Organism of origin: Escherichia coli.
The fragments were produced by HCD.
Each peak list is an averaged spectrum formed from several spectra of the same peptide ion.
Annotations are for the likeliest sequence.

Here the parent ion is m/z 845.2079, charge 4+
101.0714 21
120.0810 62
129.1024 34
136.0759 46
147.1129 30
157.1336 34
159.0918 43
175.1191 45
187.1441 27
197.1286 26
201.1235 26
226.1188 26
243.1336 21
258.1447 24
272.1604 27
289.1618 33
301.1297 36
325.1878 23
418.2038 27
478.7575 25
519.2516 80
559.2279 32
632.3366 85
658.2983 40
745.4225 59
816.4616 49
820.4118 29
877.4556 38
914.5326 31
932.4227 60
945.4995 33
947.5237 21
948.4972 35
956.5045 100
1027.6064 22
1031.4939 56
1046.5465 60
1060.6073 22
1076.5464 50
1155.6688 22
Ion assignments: y1 +R = 175.12, y2 +N = 289.16, y3 +E = 418.20, y4 +T = 519.25, y5 +L = 632.34, y6 +I = 745.42, y7 +A = 816.46, y8 +E = 945.50, y9 +T = 1046.55, b3 +VGT = 258.14, b10 = 947.52, b11 +L = 1060.61, a2 = 129.10, GTL internal = 272.16, immonium Q = 101.07
Sequence: VGTLPSHLAALM[+15.9949]QTNINVQTLLTEAILTENR
Estimated confidence: probable
Other contenders: none found
Modified residues: oxidation on M12; Intensity explained: 40%; Cleavages seen: 12 of 30